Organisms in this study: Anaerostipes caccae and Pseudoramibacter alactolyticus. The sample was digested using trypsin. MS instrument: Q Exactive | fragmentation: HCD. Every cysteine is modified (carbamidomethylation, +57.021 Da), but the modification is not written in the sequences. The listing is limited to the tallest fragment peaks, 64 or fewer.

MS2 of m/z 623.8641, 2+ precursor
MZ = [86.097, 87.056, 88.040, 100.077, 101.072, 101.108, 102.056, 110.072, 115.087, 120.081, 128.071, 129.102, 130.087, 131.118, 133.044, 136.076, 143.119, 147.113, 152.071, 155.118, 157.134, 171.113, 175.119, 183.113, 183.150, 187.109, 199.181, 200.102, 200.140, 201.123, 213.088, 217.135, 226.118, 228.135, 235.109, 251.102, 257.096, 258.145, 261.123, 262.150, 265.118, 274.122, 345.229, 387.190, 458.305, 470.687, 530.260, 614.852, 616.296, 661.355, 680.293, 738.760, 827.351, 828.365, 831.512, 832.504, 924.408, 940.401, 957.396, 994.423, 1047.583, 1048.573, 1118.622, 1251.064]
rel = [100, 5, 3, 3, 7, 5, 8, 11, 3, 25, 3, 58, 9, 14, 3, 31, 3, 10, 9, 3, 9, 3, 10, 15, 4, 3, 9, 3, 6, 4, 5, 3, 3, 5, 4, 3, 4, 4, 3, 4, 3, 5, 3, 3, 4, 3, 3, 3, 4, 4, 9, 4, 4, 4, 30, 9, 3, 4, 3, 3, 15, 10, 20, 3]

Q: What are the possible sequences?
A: KASEPYILLGR
Assignment confidence: firm, 99%
Next best: -

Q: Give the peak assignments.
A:
- 86.097: imm L/I
- 101.108: a1
- 102.056: imm E
- 136.076: imm Y
- 143.119: int. LG-CO
- 171.113: int. LG
- 175.119: y1
- 183.113: b2-NH3
- 200.140: b2
- 261.123: int. PY
- 345.229: y3
- 458.305: y4
- 614.852: precursor-H2O^2+
- 831.512: y7
- 1047.583: y9
- 1118.622: y10

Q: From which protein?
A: Glucose-1-phosphate adenylyltransferase, GlgD subunit (glgD, B0M9V9, Anaerostipes caccae), residues 116 to 126.

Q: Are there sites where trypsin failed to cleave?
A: Total missed: 1 (after K1).

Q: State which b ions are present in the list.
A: b2.